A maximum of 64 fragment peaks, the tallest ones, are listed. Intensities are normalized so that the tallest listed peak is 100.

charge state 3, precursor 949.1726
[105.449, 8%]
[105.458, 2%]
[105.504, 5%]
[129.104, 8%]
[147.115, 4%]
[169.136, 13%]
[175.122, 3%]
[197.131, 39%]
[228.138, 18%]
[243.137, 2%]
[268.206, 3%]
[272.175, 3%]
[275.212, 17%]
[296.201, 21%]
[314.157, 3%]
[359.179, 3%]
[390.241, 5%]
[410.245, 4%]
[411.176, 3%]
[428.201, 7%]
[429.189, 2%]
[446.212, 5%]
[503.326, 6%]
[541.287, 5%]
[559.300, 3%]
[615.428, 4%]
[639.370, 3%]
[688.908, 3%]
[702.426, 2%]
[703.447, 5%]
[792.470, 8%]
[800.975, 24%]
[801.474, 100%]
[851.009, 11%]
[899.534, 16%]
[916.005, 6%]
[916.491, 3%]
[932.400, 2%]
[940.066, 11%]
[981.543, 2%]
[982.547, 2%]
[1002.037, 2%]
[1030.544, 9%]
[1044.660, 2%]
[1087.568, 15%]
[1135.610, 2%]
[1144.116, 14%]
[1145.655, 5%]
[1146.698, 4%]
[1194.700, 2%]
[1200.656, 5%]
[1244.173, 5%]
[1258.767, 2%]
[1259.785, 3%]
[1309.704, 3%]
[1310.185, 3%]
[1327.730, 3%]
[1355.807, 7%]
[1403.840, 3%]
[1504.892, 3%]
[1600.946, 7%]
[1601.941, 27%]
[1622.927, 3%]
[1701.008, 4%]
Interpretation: LNMSIINGGDGSGHHPSQSLLDLLTIR, 0.90
Formula: C121H201N37O40S | Cleavages seen: 12 of 26 | Measured neutral mass: 2844.496 Da | Order taken from the database: L1-N2, G9-D10, G11-H15, S17-D22, L23-I26
Assignments:
y1: 175.122
b2: 228.138
b3: 359.179
b4-H2O: 428.201
b4-NH3: 429.189
b4: 446.212
b5-H2O: 541.287
b5: 559.300
y5: 615.428
y17++: 916.005
y19++: 1002.037
y20++: 1030.544
y21++: 1087.568
y22++: 1144.116
y23++: 1200.656
y24++: 1244.173
y11: 1258.767
y12: 1355.807
Likely interfering peptide: VPVPTGSLTELVTVLDKK, charge 2, m/z 948.57; its peaks: y1 147.115, b2 197.131, y2 275.212, b3 296.201, y3 390.241, y4 503.326, y6 703.447, b10 981.543, y15 1600.946

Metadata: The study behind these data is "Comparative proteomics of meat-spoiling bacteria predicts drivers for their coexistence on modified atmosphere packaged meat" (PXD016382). Sample conditions: material: bacterial cells; medium: meat simulation medium; time: exponential growth phase. Proteins were cut into peptides with trypsin. For these measurements the instrument was Q Exactive HF-X and fragmentation was done by HCD.